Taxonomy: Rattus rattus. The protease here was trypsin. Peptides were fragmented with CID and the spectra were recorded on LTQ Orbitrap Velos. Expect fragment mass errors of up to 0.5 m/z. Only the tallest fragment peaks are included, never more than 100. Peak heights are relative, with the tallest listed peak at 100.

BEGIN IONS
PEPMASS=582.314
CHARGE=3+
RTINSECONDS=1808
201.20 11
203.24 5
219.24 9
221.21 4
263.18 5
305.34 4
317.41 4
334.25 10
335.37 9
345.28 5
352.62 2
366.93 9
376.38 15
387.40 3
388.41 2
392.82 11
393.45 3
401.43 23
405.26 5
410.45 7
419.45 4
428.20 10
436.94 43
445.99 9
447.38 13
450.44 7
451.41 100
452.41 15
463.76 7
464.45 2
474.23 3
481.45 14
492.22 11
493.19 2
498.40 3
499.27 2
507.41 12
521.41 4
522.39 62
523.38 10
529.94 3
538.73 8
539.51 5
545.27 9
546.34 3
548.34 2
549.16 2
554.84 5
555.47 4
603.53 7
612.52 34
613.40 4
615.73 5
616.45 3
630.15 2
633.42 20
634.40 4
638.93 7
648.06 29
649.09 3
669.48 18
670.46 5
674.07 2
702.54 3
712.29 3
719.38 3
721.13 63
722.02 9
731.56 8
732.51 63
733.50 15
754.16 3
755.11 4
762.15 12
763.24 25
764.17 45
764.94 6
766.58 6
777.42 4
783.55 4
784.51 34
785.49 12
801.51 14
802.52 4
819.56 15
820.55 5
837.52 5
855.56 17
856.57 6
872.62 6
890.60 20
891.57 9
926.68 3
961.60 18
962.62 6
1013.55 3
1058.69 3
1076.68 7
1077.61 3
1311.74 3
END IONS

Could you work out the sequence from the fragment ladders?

Precursor at m/z 582.314 and 3+, hence neutral mass 1743.920 Da.

y series, reading in from the C-terminus, initial value water plus a proton (19.018):
y1 451.41: +432.39 = K(+304.21)
y2 522.39: +70.98 = A
y3 669.48: +147.09 = possibly F, or M(+15.99)
y4 784.51: +115.03 = D
y5 855.56: +71.05 = A
y6 926.68: +71.12 = A
y7 1013.55: +86.87 = S
Last y -> MH+ (whole peptide): 731.38 = a gap (residues unknown)

b series, reading in from the N-terminus, initial value a proton (1.007):
b1 376.38: +375.37 = A with the terminal +304.21
b2 447.38: +71.00 = A
b? 633.42: +186.04 = tentatively W, or A + D, or E + G, or S + V, order unknown
b? 732.51: +99.09 = V
b? 819.56: +87.05 = S
b? 890.60: +71.04 = A
b? 961.60: +71.00 = A
b? 1076.68: +115.08 = D
The gap from the last b ion to the whole peptide (MH+, less water) is 650.24, which corresponds to a gap (residues unknown)

Partial sequence: [iTRAQ8plex]-AA[186.04]VSAAD[147.09]AK[iTRAQ8plex].

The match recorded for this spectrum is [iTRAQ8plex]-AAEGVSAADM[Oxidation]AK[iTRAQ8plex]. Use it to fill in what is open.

186.04: EG, 186.064 by calculation
147.09: M[Oxidation], 147.035 by calculation
Its calculated mass is 1743.929 Da, and the precursor gives 1743.920.

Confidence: firm, 99%
Labelled peaks:
mz,ion
451.41,y1
732.51,b5
522.39,y2
436.94,b7-H2O 2+
612.52,b10 2+
784.51,y4
648.06,b11 2+
401.43,b6-H2O 2+
890.60,b7
633.42,b4
669.48,y3
961.60,b8
855.56,y5
733.50,b5 iso1
819.56,b6
452.41,y1 iso1
376.38,b1
481.45,b8 2+
801.51,b6-H2O
447.38,b2
507.41,y7 2+
785.49,y4 iso1
392.82,y4 2+
523.38,y2 iso1
891.57,b7 iso1
445.99,b7 2+
366.93,b5 2+
538.73,b9 2+
410.45,b6 2+
1076.68,b9
962.62,b8 iso1
766.58,y4-H2O
856.57,y5 iso1
837.52,y5-H2O
820.55,b6 iso1
670.46,y3 iso1
634.40,b4 iso1
802.52,b6-H2O iso1
1077.61,b9 iso1
926.68,y6
1013.55,y7